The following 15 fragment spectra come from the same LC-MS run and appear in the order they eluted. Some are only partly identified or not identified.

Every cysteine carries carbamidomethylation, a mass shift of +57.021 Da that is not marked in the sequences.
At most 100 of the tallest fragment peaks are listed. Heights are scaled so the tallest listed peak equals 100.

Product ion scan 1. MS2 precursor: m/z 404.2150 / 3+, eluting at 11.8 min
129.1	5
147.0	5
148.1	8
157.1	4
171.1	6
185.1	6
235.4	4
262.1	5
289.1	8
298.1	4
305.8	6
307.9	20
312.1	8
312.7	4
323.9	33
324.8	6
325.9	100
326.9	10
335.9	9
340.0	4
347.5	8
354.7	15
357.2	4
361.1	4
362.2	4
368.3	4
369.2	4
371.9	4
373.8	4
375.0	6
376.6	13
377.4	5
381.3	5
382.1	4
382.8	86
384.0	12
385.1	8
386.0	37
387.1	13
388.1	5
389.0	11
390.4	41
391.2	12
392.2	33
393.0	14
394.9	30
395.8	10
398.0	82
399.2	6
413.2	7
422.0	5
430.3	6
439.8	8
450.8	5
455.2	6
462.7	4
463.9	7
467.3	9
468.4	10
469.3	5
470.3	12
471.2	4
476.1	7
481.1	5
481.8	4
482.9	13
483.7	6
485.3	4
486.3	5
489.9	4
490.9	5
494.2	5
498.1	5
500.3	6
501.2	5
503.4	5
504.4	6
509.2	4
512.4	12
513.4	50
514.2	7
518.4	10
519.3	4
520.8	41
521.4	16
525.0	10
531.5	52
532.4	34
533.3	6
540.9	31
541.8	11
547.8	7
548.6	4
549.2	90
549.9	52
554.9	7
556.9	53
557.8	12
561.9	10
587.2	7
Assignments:
470.3 y4
335.9 y6²⁺
520.8 y9²⁺
549.2 y10²⁺
171.1 b2
413.2 b4
471.2 y4+i
Assignment: IGNQQSLAHSR
Reliability: high
Precursor neutral mass: 1209.623 Da; Cleavage: one end was not made by the enzyme; Stretches of unproven order: N3-Q4, S6-L7, A8-R11

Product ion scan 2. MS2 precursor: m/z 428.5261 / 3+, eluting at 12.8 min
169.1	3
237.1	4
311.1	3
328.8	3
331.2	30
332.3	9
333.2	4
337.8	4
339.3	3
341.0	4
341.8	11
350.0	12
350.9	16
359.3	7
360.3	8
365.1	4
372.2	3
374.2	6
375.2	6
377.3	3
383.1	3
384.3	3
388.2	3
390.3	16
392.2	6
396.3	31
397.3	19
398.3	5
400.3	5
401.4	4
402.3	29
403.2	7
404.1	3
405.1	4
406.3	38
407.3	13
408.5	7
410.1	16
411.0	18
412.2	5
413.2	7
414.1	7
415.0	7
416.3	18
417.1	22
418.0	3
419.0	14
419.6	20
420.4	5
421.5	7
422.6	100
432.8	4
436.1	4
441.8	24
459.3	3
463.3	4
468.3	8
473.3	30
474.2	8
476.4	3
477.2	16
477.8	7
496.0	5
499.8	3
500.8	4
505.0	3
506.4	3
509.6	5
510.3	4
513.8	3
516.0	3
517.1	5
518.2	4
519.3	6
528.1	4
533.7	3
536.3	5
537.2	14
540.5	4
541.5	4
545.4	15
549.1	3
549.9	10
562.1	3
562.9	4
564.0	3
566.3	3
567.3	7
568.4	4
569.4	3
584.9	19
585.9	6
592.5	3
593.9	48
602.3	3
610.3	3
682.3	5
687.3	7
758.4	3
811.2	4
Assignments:
331.2 y3
402.3 y4
473.3 y5
602.3 y6
567.3 b5
682.3 b6
341.8 b6²⁺
406.3 b7²⁺
441.8 b8²⁺
477.2 b9²⁺
422.6 precursor-H2O³⁺
403.2 y4+i
474.2 y5+i
Assignment: WHGGEDEAAPSK
Reliability: high
Precursor neutral mass: 1282.556 Da; Cleavage: one end was not made by the enzyme; Stretches of unproven order: W1-E5, P10-K12

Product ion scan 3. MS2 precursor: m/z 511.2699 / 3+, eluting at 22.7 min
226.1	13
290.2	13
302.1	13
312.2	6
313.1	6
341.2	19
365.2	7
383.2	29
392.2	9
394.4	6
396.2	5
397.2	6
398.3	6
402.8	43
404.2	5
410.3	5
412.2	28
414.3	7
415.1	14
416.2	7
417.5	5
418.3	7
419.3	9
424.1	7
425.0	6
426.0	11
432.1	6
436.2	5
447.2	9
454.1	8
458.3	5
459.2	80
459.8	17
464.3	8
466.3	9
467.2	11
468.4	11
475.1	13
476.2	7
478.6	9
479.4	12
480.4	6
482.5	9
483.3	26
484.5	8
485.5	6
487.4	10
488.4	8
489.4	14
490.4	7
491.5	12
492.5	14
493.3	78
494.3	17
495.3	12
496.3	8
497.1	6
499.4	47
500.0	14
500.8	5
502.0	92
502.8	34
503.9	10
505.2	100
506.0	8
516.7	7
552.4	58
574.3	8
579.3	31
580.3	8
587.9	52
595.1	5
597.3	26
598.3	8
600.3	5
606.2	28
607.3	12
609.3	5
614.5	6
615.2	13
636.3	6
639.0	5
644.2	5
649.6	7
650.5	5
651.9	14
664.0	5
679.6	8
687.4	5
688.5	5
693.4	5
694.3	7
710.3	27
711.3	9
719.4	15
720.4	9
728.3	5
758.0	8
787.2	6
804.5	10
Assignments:
312.2 y2
482.5 y4
579.3 y5
804.5 y7
402.8 y7²⁺
459.2 y8²⁺
552.4 y10²⁺
587.9 y11²⁺
651.9 y13²⁺
615.2 b7
728.3 b8
341.2 b4-NH3
412.2 b5-NH3
505.2 precursor-H2O³⁺
580.3 y5+i
Assignment: QTGAAADIPQPAVRH
Reliability: high
Precursor neutral mass: 1530.788 Da; Cleavage: one end was not made by the enzyme; Stretches of unproven order: Q1-T2, G3-A4, A6-D7, P9-Q10, A12-V13, R14-H15

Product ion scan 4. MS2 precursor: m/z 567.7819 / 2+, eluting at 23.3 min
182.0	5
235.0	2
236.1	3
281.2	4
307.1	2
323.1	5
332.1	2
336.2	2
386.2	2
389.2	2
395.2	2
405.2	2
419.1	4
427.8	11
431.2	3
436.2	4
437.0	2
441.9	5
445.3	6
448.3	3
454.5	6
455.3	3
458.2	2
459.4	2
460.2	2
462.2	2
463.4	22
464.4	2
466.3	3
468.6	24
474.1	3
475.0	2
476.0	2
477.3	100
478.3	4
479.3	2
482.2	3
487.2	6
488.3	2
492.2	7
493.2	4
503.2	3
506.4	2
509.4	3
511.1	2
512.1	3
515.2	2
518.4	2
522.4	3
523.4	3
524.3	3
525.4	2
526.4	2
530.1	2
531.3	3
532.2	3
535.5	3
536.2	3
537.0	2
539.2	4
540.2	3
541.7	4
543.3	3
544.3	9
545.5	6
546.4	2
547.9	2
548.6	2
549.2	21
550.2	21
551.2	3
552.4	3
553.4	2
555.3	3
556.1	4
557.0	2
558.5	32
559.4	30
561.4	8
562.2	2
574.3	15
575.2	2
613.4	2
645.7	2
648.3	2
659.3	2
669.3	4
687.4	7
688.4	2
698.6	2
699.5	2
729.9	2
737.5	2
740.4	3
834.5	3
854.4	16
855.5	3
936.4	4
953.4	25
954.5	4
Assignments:
487.2 y4
574.3 y5
687.4 y6
834.5 y7
448.3 b4
561.4 b5
648.3 b6
431.2 b4-NH3
543.3 b5-H2O
544.3 b5-NH3
558.5 precursor-H2O²⁺
488.3 y4+i
562.2 b5+i
575.2 y5+i
688.4 y6+i
Assignment: GNEFISPQSR
Reliability: high
Precursor neutral mass: 1133.549 Da; Cleavage: one end was not made by the enzyme; Stretches of unproven order: G1-E3, P7-R10

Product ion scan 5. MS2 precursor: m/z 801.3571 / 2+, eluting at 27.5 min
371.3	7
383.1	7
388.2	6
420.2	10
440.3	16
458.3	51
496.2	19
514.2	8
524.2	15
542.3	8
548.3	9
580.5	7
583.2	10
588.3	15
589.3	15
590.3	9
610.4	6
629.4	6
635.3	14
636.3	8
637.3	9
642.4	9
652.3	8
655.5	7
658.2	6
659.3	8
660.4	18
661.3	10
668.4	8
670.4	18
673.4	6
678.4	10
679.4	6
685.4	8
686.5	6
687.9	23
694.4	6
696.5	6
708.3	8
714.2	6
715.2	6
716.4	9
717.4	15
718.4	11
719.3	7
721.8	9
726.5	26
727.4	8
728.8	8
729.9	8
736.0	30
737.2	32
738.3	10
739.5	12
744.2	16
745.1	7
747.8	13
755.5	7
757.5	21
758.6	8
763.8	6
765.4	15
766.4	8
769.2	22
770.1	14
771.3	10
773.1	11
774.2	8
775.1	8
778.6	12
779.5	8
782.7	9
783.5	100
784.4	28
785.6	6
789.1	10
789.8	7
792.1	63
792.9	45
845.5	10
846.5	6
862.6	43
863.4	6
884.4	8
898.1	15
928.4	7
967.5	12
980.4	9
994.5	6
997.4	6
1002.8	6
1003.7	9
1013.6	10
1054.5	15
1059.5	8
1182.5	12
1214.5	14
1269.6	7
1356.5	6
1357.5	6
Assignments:
420.2 y4
635.3 y6
997.4 y9
1214.5 y11
388.2 b3
967.5 b8
1182.5 b10
1269.6 b11
1356.5 b12
736.0 b13²⁺
371.3 b3-NH3
588.3 b5-NH3
716.4 b6-NH3
548.3 y5 or b4
1054.5 y10 or b9
792.1 precursor-H2O²⁺
636.3 y6+i
1357.5 b12+i
Assignment: CNICGKSFSQSSNL
Reliability: high
Precursor neutral mass: 1600.700 Da; Cleavage: one end was not made by the enzyme; Stretches of unproven order: C1-I3, C4-G5, K6-F8, S9-Q10

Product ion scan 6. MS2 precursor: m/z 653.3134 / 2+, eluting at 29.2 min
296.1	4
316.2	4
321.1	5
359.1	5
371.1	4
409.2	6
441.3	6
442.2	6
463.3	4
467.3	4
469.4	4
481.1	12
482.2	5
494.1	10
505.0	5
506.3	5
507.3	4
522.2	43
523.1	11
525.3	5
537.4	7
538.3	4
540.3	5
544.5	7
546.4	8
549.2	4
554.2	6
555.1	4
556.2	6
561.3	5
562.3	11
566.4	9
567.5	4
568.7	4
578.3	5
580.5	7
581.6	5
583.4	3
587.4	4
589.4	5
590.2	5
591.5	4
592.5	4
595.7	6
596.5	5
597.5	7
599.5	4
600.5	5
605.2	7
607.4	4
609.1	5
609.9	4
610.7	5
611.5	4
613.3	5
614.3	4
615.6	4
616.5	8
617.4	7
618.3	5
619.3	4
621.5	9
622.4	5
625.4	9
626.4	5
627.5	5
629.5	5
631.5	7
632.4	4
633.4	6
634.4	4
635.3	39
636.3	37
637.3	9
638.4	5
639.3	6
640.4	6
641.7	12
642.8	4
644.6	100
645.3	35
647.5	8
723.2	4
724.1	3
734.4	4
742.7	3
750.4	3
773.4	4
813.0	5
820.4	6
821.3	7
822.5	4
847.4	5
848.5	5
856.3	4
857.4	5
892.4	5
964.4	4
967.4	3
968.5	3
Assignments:
441.3 y3
613.3 y5
892.4 y8
546.4 y10²⁺
467.3 b5-H2O
847.4 b9-H2O
644.6 precursor-H2O²⁺
Assignment: DVQAAAHGDFFK
Reliability: high
Precursor neutral mass: 1304.612 Da; Cleavage: one end was not made by the enzyme; Stretches of unproven order: D1-V2, Q3-A4, A5-H7, G8-D9, F10-K12

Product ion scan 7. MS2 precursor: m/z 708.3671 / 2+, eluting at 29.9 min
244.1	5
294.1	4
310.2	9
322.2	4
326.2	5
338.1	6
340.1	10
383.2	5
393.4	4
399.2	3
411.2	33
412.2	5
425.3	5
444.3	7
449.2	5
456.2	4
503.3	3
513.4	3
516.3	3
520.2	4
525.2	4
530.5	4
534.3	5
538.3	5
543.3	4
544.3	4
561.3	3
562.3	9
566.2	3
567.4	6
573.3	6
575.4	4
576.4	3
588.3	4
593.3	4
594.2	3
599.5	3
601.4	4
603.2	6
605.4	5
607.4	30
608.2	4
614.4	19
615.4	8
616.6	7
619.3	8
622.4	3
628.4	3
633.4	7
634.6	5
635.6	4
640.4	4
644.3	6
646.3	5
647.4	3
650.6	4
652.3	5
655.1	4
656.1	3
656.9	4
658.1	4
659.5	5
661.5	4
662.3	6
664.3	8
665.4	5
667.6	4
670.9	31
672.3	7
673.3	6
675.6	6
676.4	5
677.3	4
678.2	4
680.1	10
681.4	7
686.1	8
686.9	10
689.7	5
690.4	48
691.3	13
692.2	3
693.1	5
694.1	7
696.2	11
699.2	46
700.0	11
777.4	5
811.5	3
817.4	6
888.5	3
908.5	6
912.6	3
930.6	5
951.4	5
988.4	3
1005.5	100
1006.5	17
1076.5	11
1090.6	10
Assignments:
326.2 y3
425.3 y4
538.3 y5
811.5 y8
908.5 y9
1005.5 y10
1076.5 y11
607.4 y12²⁺
340.1 b3
411.2 b4
662.3 b7
777.4 b8
1090.6 b11
614.4 b12²⁺
670.9 b13²⁺
322.2 b3-H2O
644.3 b7-H2O
383.2 a4
699.2 precursor-H2O²⁺
412.2 b4+i
1006.5 y10+i
Assignment: TTHAPPGDTLVHLG
Reliability: high
Precursor neutral mass: 1414.720 Da; Cleavage: one end was not made by the enzyme; Stretches of unproven order: none

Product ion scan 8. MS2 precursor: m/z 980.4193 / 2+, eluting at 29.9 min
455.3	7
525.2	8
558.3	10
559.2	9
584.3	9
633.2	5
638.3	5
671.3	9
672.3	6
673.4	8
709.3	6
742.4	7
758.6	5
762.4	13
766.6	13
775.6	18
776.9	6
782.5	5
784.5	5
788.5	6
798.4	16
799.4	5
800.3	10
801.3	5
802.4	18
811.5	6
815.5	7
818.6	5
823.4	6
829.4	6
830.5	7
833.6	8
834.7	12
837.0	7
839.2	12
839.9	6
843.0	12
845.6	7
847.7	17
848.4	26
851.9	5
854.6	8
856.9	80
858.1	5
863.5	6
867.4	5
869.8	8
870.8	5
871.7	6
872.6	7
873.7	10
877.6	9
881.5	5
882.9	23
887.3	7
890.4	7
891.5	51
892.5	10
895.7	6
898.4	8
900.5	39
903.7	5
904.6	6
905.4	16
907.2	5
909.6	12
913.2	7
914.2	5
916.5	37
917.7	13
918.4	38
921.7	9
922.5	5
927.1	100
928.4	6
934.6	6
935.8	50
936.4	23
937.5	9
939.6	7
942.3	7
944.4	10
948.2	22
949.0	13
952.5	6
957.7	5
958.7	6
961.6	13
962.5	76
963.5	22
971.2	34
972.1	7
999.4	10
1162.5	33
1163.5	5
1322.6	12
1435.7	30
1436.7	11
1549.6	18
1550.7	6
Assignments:
525.2 y5
638.3 y6
798.4 y7
961.6 y8
851.9 y14²⁺
633.2 b6
898.4 b8
999.4 b9
1162.5 b10
1322.6 b11
1435.7 b12
1549.6 b13
775.6 b13²⁺
856.9 b14²⁺
900.5 b15²⁺
935.8 b16²⁺
944.4 y8-NH3
742.4 a7
971.2 precursor-H2O²⁺
799.4 y7+i
1163.5 b10+i
1436.7 b12+i
1550.7 b13+i
Assignment: GSLCQSHQTYCLNYSAA
Reliability: high
Precursor neutral mass: 1958.824 Da; Cleavage: one end was not made by the enzyme; Stretches of unproven order: G1-L3, C4-S6, H7-Q8

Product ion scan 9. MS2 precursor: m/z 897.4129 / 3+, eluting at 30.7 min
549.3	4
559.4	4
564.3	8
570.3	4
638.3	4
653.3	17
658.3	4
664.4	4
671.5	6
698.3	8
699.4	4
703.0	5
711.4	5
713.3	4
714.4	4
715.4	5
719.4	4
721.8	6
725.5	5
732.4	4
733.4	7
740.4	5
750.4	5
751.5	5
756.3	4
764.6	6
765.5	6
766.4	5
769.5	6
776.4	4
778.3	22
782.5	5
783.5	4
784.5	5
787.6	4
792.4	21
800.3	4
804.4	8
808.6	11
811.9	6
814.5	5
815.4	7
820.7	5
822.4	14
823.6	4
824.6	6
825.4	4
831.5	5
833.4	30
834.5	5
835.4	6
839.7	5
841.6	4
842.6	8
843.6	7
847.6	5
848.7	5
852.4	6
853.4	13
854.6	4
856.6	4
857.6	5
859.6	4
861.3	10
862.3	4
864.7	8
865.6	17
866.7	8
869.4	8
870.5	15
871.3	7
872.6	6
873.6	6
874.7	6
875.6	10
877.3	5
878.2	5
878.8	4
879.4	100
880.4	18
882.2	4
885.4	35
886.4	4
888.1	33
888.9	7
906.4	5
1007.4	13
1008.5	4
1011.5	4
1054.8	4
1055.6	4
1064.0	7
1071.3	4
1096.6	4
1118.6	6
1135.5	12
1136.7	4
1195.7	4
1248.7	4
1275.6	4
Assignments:
564.3 y5
792.4 y7
906.4 y8
1135.5 y10
1011.5 b8
778.3 b13²⁺
833.4 b14-H2O²⁺
1007.4 y9 or b17²⁺
1136.7 y10+i
Assignment: TEESLHQWETSNIQTNDISDQSK
Reliability: high
Precursor neutral mass: 2689.217 Da; Cleavage: one end was not made by the enzyme; Stretches of unproven order: T1-W8, E9-I13, Q14-T15, D17-I18, S19-K23

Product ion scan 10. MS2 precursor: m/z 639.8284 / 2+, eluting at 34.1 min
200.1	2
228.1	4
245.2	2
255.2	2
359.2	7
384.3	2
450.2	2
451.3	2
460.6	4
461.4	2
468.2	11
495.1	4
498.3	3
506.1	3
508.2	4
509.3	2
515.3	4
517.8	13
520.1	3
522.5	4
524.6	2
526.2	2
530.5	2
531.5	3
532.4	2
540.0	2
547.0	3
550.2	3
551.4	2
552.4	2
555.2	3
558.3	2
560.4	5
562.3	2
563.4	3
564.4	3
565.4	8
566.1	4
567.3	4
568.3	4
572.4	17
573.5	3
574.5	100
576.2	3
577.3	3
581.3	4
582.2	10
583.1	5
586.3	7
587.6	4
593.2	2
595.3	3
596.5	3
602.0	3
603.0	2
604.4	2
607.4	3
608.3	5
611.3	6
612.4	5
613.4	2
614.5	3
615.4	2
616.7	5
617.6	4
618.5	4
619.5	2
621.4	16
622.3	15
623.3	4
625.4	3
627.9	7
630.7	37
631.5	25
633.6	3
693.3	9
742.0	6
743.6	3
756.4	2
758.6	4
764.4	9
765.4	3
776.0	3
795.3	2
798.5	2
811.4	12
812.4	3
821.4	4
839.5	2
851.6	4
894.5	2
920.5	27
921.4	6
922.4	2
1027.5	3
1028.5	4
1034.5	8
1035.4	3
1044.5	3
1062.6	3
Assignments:
245.2 y2
359.2 y3
515.3 y5
586.3 y6
811.4 y8
1027.5 y10
468.2 b4
693.3 b6
764.4 b7
821.4 b8
920.5 b9
1034.5 b10
517.8 b10²⁺
574.5 b11²⁺
498.3 y5-NH3
450.2 b4-H2O
565.4 b5 or b11-H2O²⁺
630.7 precursor-H2O²⁺
765.4 b7+i
812.4 y8+i
921.4 b9+i
1035.4 b10+i
Assignment: NHSEPQAGVNLL
Reliability: high
Precursor neutral mass: 1277.642 Da; Cleavage: one end was not made by the enzyme; Stretches of unproven order: N1-H2, S3-E4, P5-Q6

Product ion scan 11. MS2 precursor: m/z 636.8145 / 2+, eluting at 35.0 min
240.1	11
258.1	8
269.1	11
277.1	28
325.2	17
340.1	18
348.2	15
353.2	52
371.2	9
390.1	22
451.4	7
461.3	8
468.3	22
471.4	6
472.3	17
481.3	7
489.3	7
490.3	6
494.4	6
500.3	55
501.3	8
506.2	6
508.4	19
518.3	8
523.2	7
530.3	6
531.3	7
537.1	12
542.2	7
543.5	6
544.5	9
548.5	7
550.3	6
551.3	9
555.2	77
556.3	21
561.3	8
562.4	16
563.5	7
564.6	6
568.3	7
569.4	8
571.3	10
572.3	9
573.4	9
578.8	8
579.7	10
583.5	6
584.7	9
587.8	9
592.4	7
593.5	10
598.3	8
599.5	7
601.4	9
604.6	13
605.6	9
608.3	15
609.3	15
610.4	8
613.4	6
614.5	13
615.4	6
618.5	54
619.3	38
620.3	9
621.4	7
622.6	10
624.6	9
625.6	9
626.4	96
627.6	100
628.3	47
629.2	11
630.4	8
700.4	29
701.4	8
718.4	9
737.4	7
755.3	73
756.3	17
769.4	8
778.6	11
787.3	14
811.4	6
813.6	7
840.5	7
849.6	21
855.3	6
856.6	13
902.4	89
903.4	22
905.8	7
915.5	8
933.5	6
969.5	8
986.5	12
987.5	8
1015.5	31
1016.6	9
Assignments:
269.1 y2
340.1 y3
468.3 y4
555.2 y5
626.4 y6
755.3 y7
902.4 y8
1015.5 y9
508.4 y9²⁺
258.1 b2
371.2 b3
518.3 b4
718.4 b6
933.5 b8
608.3 y6-H2O
609.3 y6-NH3
737.4 y7-H2O
240.1 b2-H2O
353.2 b3-H2O
500.3 b4-H2O
700.4 b6-H2O
787.3 b7-H2O
915.5 b8-H2O
986.5 b9-H2O
627.6 precursor-H2O²⁺
501.3 b4-H2O+i
556.3 y5+i
756.3 y7+i
903.4 y8+i
987.5 b9-H2O+i
1016.6 y9+i
Assignment: EQIFEASQAHL
Reliability: high
Precursor neutral mass: 1271.614 Da; Cleavage: one end was not made by the enzyme; Stretches of unproven order: E1-Q2, H10-L11

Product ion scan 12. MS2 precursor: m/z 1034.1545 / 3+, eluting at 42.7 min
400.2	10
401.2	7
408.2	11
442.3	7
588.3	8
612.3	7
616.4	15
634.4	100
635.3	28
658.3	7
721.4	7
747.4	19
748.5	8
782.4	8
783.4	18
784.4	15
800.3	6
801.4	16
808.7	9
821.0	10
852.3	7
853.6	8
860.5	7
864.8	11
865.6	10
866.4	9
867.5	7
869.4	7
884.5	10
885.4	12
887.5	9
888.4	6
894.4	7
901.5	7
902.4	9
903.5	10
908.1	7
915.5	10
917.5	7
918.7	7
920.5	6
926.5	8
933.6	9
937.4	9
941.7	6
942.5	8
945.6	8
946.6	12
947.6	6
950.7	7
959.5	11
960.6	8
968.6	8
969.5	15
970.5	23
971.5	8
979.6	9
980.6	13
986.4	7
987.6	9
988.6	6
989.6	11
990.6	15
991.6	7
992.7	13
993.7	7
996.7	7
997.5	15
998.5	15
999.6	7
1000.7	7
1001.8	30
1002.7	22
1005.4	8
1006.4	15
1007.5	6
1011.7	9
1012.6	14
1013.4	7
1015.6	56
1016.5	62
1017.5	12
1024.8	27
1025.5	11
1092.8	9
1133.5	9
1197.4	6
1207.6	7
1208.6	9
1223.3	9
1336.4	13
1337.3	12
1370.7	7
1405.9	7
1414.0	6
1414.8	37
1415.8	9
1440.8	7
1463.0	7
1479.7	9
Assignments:
801.4 y7
915.5 y8
1207.6 y10
1370.7 y11
808.7 b14²⁺
1414.8 b24²⁺
783.4 y7-H2O
Assignment: WYN[Deamidated]NQSLGHGSHSFIYYENM[Oxidation]LLGVPR with an M+1 precursor
Reliability: very low
Also possible: WYNN[Deamidated]QSLGHGSHSFIYYENM[Oxidation]LLGVPR with an M+1 precursor [very low]; WYNNQ[Deamidated]SLGHGSHSFIYYENM[Oxidation]LLGVPR with an M+1 precursor [very low]; WYNNQSLGHGSHSFIYYEN[Deamidated]M[Oxidation]LLGVPR with an M+1 precursor [very low]
Precursor neutral mass: 3099.442 Da (M+1 peak)

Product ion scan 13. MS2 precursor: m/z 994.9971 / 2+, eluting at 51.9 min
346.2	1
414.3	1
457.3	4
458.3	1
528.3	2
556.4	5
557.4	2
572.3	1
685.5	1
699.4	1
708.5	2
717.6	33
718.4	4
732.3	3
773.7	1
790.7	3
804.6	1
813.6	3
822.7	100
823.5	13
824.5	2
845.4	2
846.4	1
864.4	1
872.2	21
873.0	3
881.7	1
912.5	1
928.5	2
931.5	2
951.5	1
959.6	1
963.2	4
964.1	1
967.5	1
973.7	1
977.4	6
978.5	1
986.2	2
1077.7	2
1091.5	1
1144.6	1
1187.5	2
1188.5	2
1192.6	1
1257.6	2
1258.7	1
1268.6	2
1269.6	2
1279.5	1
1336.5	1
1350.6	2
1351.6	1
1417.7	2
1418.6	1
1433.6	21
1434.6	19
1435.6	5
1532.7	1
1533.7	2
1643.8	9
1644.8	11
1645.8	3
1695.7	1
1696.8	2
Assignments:
457.3 y3
732.3 y5
1433.6 y12
717.6 y12²⁺
1643.8 y14
822.7 y14²⁺
872.2 y15²⁺
556.4 b5
813.6 y14-H2O²⁺
458.3 y3+i
557.4 b5+i
1434.6 y12+i
1644.8 y14+i
Assignment: VFVPLPGSTVM[Oxidation]LCDYKF
Reliability: high
Precursor neutral mass: 1987.980 Da; Cleavage: one end was not made by the enzyme; Stretches of unproven order: V1-F2, P4-L5, P6-L12, C13-D14, Y15-F17

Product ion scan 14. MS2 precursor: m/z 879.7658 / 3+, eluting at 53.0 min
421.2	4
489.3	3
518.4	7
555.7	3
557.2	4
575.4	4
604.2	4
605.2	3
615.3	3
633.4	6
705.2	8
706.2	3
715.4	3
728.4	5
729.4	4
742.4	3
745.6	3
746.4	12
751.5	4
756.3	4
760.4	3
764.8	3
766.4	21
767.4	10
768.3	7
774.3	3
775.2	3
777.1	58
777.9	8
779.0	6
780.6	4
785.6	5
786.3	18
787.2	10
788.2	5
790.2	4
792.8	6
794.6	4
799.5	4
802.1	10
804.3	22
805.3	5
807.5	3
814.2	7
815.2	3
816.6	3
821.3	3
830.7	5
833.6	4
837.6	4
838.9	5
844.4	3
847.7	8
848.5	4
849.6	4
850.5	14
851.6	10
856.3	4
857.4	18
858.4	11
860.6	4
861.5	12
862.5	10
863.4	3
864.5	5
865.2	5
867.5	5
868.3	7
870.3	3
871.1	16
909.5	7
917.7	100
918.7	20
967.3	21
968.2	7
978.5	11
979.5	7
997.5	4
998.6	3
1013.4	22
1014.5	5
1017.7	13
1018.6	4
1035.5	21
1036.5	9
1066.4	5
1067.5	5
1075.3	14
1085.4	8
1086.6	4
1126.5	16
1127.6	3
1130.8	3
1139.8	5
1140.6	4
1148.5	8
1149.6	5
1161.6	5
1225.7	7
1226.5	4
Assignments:
766.4 y6
978.5 y8
1035.5 y9
1148.5 y10
777.1 y14²⁺
917.7 y17²⁺
967.3 y18²⁺
1017.7 y19²⁺
1075.3 y20²⁺
604.2 b5
705.2 b6
804.3 b7
1085.4 b10
802.1 b15²⁺
786.3 b7-H2O
857.4 b8-H2O
706.2 b6+i
767.4 y6+i
787.2 b7-H2O+i
805.3 b7+i
858.4 b8-H2O+i
979.5 y8+i
1036.5 y9+i
1086.6 b10+i
1149.6 y10+i
Assignment: DDEEDTVAPLPGHLLGPDPYALFR
Reliability: high
Precursor neutral mass: 2636.276 Da; Cleavage: one end was not made by the enzyme; Stretches of unproven order: D1-E4, A8-L10, P11-L14, P17-D18, P19-R24

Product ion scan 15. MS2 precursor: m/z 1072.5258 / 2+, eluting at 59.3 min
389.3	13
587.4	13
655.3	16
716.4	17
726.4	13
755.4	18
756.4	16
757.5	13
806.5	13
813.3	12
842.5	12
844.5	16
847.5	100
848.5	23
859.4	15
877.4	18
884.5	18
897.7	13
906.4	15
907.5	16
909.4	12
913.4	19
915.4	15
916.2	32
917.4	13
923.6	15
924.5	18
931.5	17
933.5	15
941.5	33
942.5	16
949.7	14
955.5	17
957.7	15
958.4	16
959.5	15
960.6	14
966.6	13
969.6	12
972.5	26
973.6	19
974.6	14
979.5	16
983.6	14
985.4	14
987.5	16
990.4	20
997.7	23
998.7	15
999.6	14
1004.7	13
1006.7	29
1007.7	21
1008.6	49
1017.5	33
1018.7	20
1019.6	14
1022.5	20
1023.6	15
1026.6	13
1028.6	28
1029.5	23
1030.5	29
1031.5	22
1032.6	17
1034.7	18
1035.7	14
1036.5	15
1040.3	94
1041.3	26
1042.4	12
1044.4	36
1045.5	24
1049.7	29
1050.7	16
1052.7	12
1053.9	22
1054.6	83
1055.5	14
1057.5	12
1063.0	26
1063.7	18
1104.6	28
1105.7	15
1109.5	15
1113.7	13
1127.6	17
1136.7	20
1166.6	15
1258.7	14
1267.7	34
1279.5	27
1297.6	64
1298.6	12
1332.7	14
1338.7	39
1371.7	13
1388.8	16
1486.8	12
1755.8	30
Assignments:
389.3 y3
847.5 y7
960.6 y8
1017.5 y9
1104.6 y10
1267.7 y11
1338.7 y12
941.5 y17²⁺
806.5 b7
877.4 b8
1040.3 b9
1127.6 b10
1297.6 b12
1755.8 b16
859.4 b8-H2O
1022.5 b9-H2O
1109.5 b10-H2O
1166.6 b11-H2O
1279.5 b12-H2O
1063.7 precursor-H2O²⁺
848.5 y7+i
1018.7 y9+i
1023.6 b9-H2O+i
1041.3 b9+i
1105.7 y10+i
1298.6 b12+i
Assignment: DFTVDEVAYSGLPDFVKEL
Reliability: high
Precursor neutral mass: 2143.037 Da; Cleavage: one end was not made by the enzyme; Stretches of unproven order: D1-F2, T3-V7, P13-V16, K17-L19

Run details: Conditions of this sample: run type: standard; material: synthetic tryptic peptide pool. The measurements used Orbitrap Fusion ETD as the mass spectrometer and CID for fragmentation. Fragments were measured at unit resolution, so match them within 0.5 m/z. Sample: chemically synthesised peptides.